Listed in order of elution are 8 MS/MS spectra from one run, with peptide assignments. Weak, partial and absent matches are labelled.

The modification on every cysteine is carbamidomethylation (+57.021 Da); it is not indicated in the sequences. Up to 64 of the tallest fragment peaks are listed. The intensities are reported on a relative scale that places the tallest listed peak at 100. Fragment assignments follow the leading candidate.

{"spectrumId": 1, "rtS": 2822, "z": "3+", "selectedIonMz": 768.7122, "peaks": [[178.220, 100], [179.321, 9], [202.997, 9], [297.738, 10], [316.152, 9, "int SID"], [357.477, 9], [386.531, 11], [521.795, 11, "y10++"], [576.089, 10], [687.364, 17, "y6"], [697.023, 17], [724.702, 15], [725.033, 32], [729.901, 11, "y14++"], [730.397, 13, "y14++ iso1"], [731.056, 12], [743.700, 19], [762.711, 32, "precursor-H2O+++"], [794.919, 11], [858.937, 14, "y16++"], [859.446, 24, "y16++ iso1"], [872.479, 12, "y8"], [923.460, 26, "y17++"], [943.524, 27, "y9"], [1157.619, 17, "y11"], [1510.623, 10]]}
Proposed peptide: ESK(+114.04)EEETSIDVAGKPNEVTK
Confidence in the match: fairly high, 90%

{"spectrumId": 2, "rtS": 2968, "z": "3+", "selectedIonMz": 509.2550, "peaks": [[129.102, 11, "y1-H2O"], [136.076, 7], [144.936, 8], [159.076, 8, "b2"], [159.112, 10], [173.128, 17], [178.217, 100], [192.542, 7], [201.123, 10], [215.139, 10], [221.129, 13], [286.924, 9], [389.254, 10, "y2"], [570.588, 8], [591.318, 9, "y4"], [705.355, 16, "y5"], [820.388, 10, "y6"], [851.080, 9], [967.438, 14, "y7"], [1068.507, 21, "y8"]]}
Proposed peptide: ASVSITFDNSDK(+114.04)K
Confidence in the match: high, 98%

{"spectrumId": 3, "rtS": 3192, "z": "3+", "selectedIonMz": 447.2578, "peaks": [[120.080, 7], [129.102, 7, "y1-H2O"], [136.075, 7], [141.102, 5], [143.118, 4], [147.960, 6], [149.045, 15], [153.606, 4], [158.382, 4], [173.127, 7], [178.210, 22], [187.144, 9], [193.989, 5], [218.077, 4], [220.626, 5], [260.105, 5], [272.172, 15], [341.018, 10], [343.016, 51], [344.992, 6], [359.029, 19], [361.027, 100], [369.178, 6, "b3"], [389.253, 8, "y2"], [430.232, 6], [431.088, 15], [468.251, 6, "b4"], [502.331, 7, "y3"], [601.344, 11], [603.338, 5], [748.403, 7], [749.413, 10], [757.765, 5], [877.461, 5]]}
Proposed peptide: (-17.03)-QKEVEQLIK(+114.04)K
Confidence in the match: medium, 75%
Other candidates: (-17.03)-QKEVEQLIKK(+114.04) (very low, 15%)

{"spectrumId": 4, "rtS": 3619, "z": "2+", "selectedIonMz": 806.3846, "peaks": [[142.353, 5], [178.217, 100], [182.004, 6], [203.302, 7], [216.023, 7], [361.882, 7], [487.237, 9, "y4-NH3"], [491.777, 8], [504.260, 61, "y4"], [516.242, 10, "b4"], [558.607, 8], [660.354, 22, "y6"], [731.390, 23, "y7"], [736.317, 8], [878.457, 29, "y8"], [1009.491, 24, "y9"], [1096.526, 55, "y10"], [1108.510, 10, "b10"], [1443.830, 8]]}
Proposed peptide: SEGK(+114.04)SMFAGVPTMR
Confidence in the match: fairly high, 90%

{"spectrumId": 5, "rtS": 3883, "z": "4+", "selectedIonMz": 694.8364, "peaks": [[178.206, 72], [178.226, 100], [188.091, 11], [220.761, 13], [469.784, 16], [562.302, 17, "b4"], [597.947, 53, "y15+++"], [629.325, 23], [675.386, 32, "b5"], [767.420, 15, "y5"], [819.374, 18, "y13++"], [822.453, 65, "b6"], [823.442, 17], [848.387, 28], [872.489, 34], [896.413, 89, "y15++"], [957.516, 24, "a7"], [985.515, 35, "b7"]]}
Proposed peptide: RYELLFYPGDGSVEMHDVK(+114.04)NHR
Confidence in the match: fairly high, 90%

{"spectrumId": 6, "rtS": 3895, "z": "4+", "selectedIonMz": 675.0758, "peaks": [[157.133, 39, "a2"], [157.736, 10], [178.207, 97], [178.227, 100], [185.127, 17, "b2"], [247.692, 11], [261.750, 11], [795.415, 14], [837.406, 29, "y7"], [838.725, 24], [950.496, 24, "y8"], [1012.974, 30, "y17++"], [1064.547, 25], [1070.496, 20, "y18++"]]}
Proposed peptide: AIMK(+114.04)DPDDHTVCHLLFANQTEK
Confidence in the match: low, 60%
Other candidates: anything else (low, 40%)

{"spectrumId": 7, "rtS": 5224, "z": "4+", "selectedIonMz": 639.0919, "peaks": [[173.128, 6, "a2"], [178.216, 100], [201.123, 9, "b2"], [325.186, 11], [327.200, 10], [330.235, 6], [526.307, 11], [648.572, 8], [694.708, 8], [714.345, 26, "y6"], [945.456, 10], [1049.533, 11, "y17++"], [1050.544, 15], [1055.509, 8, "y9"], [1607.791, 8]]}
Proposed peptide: LSALAPLFGSLK(+114.04)WNNITEEAHK
Confidence in the match: low, 60%
Other candidates: anything else (low, 40%)

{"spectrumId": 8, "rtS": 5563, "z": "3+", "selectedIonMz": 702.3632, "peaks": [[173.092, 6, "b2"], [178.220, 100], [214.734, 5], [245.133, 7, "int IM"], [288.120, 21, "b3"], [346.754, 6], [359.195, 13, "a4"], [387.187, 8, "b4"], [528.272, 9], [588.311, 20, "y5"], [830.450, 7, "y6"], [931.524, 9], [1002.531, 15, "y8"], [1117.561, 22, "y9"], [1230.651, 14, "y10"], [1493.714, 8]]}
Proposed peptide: TADVIIMMLDATK(+114.04)GEVQR
Confidence in the match: fairly high, 90%

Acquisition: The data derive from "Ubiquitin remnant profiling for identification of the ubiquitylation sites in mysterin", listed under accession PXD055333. The sample comes from Homo sapiens. Conditions of this sample: strain: HEK293T; material: cells; genotype: mysterin RING finger and ATPase mutant (H4014N/K2426A/K2775A) overexpression; extract: K-ε-GG ubiquitin remnant peptide enrichment. The protease used was trypsin. The fragmentation method was HCD, and the measurements were made on Orbitrap Fusion Lumos.